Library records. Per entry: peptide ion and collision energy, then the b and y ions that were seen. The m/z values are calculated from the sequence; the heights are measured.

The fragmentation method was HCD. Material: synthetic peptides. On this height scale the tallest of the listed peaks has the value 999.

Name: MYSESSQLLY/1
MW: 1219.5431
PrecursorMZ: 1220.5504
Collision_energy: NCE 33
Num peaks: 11
182.081 160 y_1
295.111 999 b_2
295.165 210 y_2
382.143 829 b_3
408.249 50 y_3
511.186 699 b_4
598.218 509 b_5
685.250 270 b_6
813.308 759 b_7
926.392 839 b_8
1039.476 80 b_9

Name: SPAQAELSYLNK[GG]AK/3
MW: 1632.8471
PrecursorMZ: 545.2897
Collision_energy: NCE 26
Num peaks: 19
147.113 180 y_1
185.092 70 b_2
218.150 150 y_2
344.211 160 y_5(2+)
384.188 80 b_4
425.743 130 y_6(2+)
455.225 80 b_5
460.288 180 y_3
469.259 70 y_7(2+)
574.331 999 y_4
584.267 290 b_6
687.415 639 y_5
697.352 320 b_7
708.859 90 b_12(2+)
725.388 120 y_12(2+)
784.384 290 b_8
850.478 250 y_6
937.510 180 y_7
947.447 190 b_9

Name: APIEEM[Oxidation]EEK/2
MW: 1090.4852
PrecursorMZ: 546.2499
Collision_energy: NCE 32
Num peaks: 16
147.113 150 y_1
169.097 300 b_2
276.155 70 y_2
282.181 50 b_3
405.198 20 y_3
411.224 40 b_4
462.205 30 y_7(2+)
510.731 999 y_8(2+)
540.266 20 b_5
552.233 60 y_4
681.276 150 y_5
810.319 589 y_6
816.344 20 b_7
923.403 440 y_7
945.387 10 b_8
1020.455 70 y_8

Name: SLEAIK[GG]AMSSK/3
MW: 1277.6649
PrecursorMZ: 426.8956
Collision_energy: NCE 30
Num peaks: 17
147.113 180 y_1
201.123 549 b_2
234.145 210 y_2
321.177 509 y_3
330.166 170 b_3
383.200 220 y_6(2+)
401.203 180 b_4
439.742 250 y_7(2+)
452.217 390 y_4
475.260 70 y_8(2+)
514.287 30 b_5
523.254 999 y_5
539.782 40 y_9(2+)
765.392 480 y_6
878.476 130 y_7
949.514 50 y_8
1078.556 10 y_9

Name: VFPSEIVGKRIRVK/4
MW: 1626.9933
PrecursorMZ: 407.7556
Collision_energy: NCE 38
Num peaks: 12
147.113 450 y_1
246.181 50 y_2
247.144 90 b_2
428.796 140 y_7(2+)
461.293 50 y_12(3+)
478.330 220 y_8(2+)
515.366 40 y_4
534.872 290 y_9(2+)
599.393 260 y_10(2+)
642.909 999 y_11(2+)
691.436 70 y_12(2+)
856.584 20 y_7